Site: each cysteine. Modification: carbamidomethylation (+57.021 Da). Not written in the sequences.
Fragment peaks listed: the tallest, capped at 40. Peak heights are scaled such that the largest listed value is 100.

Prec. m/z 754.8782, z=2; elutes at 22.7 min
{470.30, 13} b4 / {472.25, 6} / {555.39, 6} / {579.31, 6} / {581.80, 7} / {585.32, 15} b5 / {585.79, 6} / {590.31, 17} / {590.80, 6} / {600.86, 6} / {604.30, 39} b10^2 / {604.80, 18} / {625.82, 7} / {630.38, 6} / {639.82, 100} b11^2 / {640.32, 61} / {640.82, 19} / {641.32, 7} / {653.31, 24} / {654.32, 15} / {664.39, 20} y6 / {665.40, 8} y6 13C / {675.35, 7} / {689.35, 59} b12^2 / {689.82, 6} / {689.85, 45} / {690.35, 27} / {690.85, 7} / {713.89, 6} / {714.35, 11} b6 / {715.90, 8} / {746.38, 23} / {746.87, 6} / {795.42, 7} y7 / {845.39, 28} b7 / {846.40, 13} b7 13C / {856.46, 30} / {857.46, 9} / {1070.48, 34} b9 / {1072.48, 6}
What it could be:
1) VRVDDEMPQHAVL (0.99)
Molecular formula: C64H105N19O21S
Explained intensity: 47%
Bond coverage: 8 of 12
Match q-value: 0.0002
Protein match: Cell adhesion molecule 1 (CADM1, Q9BY67)
Protein's organism: Homo sapiens

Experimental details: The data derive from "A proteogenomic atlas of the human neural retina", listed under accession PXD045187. Material from Homo sapiens was analysed. The sample: material: neural retina; clinical group: healthy (no visual impairment). The peptides come from proteins digested with chymotrypsin. The data come from timsTOF Pro 2. Expect fragment mass errors of up to 0.5 m/z.